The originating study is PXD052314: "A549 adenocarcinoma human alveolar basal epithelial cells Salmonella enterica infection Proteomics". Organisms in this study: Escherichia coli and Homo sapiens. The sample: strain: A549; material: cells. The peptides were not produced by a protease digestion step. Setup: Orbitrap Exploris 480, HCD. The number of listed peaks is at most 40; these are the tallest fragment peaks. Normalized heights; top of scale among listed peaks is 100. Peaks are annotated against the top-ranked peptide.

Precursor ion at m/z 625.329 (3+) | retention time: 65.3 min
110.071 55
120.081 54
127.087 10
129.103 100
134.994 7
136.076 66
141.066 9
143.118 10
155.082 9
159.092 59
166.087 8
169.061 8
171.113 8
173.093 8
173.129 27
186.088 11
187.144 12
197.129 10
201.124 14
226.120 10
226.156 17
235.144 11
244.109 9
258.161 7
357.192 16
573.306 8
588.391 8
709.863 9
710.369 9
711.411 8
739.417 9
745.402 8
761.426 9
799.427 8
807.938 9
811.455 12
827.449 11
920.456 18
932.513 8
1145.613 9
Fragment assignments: y8 920.456 | y10 1145.613 | y10(2+) 573.306 | y13(2+) 709.863 | b2 171.113 | b3 357.192 | a2 143.118 | Imm-Y 136.076 | Imm-W 159.092 | y13(2+) iso1 710.369
Best match: LGWVAMAPKPGPYVKEM 0.90
Mods: none; Elemental formula: C88H136N20O21S2; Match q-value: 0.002; From protein: Adenylyl cyclase-associated protein 1 (CAP1, Q01518); Residues: 141-157